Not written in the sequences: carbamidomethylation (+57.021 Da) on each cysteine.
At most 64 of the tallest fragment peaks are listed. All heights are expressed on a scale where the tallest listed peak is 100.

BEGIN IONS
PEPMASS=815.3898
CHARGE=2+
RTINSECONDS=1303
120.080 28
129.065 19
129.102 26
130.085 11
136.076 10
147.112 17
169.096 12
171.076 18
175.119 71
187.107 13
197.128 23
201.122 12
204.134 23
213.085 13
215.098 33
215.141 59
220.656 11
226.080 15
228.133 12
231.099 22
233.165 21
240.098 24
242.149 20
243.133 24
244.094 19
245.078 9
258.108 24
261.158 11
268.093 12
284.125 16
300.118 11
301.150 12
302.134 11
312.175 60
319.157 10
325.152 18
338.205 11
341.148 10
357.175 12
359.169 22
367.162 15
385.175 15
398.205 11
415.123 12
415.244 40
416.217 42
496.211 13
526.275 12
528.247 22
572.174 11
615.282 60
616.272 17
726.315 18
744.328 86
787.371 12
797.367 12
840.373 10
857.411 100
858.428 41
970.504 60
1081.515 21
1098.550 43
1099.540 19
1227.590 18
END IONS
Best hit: VDSTEQIIESSEHR 0.99
Elemental formula: C66H108N20O28 | Precursor mass error: +0.5 ppm | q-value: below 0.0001 | Observed mass: 1628.765 Da
Marked peaks: y1 175.119, a2 187.107, int TE-H2O 213.085, int TE 231.099, int EQ-H2O 240.098, int QI 242.149, int IE 243.133, int EQ 258.108, b3-H2O 284.125, b3 302.134, y2 312.175, b4-H2O 385.175, y4 528.247, y5 615.282, y6-H2O 726.315, y6 744.328, y7-NH3 840.373, y7 857.411, y8 970.504, y9-NH3 1081.515, y9 1098.550, y10 1227.590

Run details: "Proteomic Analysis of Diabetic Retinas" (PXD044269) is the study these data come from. Species: Mus musculus. Sample details: strain: C57BL/6J; material: retina; extract: global proteome (no glycan enrichment). Proteins were digested with trypsin. Acquired on LTQ Orbitrap Velos with HCD.